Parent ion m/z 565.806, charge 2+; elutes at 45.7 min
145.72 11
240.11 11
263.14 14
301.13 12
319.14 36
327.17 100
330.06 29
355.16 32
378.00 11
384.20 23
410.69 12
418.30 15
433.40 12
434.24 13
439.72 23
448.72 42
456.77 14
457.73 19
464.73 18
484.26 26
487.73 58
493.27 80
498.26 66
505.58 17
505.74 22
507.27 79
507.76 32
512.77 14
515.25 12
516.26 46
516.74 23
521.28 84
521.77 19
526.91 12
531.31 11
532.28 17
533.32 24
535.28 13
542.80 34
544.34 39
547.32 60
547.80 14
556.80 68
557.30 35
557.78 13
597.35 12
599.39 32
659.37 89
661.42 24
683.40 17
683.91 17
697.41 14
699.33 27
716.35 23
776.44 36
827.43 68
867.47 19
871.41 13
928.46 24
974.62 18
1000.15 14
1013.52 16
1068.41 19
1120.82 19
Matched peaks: 533.32 y(5), 661.42 y(6) +K, 776.44 y(7) +D, 355.16 b(4), 699.33 b(7) +DKT, 827.43 b(8) +K, 457.73 b(9)(2+) +S, 1013.52 b(10) +V, 507.27 b(10)(2+), 448.72 b(9)-H2O(2+), 498.26 b(10)-H2O(2+), 327.17 a(4), 556.80 p-H2O(2+), 557.30 p-NH3(2+)
Candidate peptides: {"(pyro)-QSGVDKTKSVV": "99%"}
Modifications: cyclisation to pyroglutamate on the N-terminus
Molecular formula: C48H83N13O18
Calculated mass: 1129.5979 Da
Matched intensity: 34%
Cleavages seen: 7 of 10
Taxon: Homo sapiens
Neutral mass: 1129.597 Da
Residues the ladder does not order: Q1-V4

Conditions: Sample: Homo sapiens. Sample conditions: material: peripheral blood mononuclear cells; clinical group: acute myeloid leukemia; extract: HLA-bound peptides (immunoprecipitation). There was no protease digestion in this experiment. Fragmentation method: CID.